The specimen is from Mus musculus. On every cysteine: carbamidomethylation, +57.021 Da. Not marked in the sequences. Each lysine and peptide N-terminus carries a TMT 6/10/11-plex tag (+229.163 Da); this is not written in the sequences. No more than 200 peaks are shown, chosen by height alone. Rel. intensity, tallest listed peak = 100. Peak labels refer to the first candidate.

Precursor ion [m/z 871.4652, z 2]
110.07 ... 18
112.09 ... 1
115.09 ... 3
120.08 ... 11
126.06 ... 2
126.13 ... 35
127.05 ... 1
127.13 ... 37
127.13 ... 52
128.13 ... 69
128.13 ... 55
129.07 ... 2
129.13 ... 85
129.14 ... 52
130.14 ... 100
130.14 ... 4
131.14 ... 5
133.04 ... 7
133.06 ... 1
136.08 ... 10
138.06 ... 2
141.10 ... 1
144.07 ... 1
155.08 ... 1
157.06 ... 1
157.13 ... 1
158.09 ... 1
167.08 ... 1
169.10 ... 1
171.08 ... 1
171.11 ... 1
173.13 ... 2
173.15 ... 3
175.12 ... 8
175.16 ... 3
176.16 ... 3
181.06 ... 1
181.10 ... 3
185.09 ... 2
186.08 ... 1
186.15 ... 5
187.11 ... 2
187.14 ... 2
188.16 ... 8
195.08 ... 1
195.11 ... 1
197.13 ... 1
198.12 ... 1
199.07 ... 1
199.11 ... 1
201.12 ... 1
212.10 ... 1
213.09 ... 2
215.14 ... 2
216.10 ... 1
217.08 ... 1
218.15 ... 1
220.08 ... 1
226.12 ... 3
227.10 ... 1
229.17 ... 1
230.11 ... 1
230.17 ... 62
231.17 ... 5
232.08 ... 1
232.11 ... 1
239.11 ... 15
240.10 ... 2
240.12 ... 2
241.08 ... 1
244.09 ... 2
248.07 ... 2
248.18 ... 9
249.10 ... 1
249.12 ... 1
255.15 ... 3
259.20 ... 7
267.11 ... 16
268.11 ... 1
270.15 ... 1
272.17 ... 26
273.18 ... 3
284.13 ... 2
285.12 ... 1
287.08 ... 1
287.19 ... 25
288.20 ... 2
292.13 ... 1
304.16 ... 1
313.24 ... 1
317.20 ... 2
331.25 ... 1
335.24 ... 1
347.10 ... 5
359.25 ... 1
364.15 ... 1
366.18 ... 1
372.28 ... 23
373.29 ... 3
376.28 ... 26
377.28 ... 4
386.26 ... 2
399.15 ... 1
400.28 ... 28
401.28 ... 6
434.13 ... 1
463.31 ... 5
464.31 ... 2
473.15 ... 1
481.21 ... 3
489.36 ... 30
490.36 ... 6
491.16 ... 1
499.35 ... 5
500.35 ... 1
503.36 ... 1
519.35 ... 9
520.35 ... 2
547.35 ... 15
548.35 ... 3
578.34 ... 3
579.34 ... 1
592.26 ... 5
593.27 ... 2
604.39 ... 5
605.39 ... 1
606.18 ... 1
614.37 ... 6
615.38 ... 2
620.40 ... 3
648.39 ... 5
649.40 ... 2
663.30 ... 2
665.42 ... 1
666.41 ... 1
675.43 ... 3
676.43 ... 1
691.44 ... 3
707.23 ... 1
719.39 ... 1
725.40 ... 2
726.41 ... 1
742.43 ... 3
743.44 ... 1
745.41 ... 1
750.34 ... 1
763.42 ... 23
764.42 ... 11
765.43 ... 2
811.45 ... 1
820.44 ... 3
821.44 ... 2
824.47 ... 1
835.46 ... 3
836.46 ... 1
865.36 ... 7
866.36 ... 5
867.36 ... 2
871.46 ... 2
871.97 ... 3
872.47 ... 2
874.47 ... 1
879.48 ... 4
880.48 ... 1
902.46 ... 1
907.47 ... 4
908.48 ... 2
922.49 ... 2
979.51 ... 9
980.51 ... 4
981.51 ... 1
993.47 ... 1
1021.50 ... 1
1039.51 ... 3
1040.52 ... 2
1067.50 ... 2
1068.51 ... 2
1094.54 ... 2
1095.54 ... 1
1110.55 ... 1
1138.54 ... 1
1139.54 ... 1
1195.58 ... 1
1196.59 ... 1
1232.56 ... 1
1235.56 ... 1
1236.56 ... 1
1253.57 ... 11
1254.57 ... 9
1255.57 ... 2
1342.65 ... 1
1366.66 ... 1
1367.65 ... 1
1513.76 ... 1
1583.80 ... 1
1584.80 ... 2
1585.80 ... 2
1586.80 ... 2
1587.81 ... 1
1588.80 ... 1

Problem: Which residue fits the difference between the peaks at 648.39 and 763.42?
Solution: For a gap of 115.03, the match is asparagine (N) with deamidation, with residue mass 115.03.

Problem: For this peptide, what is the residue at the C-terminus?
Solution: Lysine, i.e. K.

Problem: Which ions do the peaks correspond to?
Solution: 376.28 -> y1, 489.36 -> y2, 604.39 -> y3, 675.43 -> y4, 835.46 -> y5, 922.49 -> y6, 979.51 -> y7, 1094.54 -> y8, 1195.58 -> y9, 1342.65 -> y10, 287.19 -> b1, 400.28 -> b2, 547.35 -> b3, 648.39 -> b4, 763.42 -> b5, 820.44 -> b6, 907.47 -> b7, 1067.50 -> b8, 1138.54 -> b9, 1253.57 -> b10, 1366.66 -> b11, 359.25 -> y1-NH3, 745.41 -> b5-H2O, 1235.56 -> b10-H2O, 259.20 -> a1, 372.28 -> a2, 519.35 -> a3, 620.40 -> a4, 879.48 -> a7, 1039.51 -> a8, 1110.55 -> a9, 871.46 -> precursor++, 199.07 -> TN(deam)-H2O internal, 217.08 -> TN(deam) internal, 220.08 -> SC-CO internal, 232.08 -> CA internal, 248.07 -> SC internal, 249.12 -> FT internal, 347.10 -> CAD internal, 364.15 -> FTN(deam) internal, 434.13 -> SCAD internal, 120.08 -> immonium F, 133.04 -> immonium C(cam), 230.17 -> whole tag, 126.13 -> reporter ion, 127.13 -> reporter ion, 127.13 -> reporter ion, 128.13 -> reporter ion, 128.13 -> reporter ion, 129.13 -> reporter ion, 129.14 -> reporter ion, 130.14 -> reporter ion, 130.14 -> reporter ion, 131.14 -> reporter ion, 231.17 -> whole tag iso1, 288.20 -> b1 iso1, 373.29 -> a2 iso1, 377.28 -> y1 iso1, 401.28 -> b2 iso1, 490.36 -> y2 iso1, 520.35 -> a3 iso1, 548.35 -> b3 iso1, 605.39 -> y3 iso1, 649.40 -> b4 iso1, 676.43 -> y4 iso1, 764.42 -> b5 iso1, 765.43 -> b5 iso2, 821.44 -> b6 iso1, 836.46 -> y5 iso1, 871.97 -> precursor++ iso1, 872.47 -> precursor++ iso2, 880.48 -> a7 iso1, 908.48 -> b7 iso1, 980.51 -> y7 iso1, 981.51 -> y7 iso2, 1040.52 -> a8 iso1, 1068.51 -> b8 iso1, 1095.54 -> y8 iso1, 1139.54 -> b9 iso1, 1196.59 -> y9 iso1, 1236.56 -> b10-H2O iso1, 1254.57 -> b10 iso1, 1255.57 -> b10 iso2, 1367.65 -> b11 iso1

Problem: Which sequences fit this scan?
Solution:
* GLFTN(deam)GSCADIK	99%

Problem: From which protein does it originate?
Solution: Extracellular calcium-sensing receptor (Casr, Q9QY96), residues 442 to 453.

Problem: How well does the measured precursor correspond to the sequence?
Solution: The calculated value is m/z 871.4634, and the resulting error is +2.1 ppm.

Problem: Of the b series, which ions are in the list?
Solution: b1, b2, b3, b4, b5, b6, b7, b8, b9, b10 and b11.